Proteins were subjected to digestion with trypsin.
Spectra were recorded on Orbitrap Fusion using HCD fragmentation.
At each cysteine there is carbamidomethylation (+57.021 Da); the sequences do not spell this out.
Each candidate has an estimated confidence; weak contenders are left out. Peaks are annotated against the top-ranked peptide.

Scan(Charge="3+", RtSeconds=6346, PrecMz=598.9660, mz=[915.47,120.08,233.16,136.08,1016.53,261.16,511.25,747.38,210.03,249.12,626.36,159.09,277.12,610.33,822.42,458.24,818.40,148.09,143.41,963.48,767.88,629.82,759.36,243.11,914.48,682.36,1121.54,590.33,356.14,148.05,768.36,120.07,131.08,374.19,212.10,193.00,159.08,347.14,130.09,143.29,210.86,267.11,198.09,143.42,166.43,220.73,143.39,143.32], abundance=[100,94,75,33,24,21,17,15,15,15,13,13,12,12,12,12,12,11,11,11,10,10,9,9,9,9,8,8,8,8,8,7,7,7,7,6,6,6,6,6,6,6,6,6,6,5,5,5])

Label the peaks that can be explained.
- y3, 511.25
- y4, 610.33
- y5, 747.38
- y5²⁺, 374.19
- y7, 915.47
- y7²⁺, 458.24
- y8, 1016.53
- y10²⁺, 629.82
- y12²⁺, 767.88
- b2, 261.16
- y12-NH3²⁺, 759.36
- a2, 233.16
- int NQ, 243.11
- int FE-CO, 249.12
- int FE, 277.12
- Imm-F, 120.08
- Imm-Y, 136.08

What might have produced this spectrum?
{"FLFENQTPAHVYYR(+10)": "firm"}

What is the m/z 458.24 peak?
mz=458.24; ion=y7²⁺; description=the last 7 residues (PAHVYYR), charge 2+

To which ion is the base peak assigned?
m/z 915.47 is identified as y7, representing the last 7 residues (PAHVYYR), charge 1+.

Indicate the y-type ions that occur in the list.
y3, y4, y5, y7, y8, y10 and y12.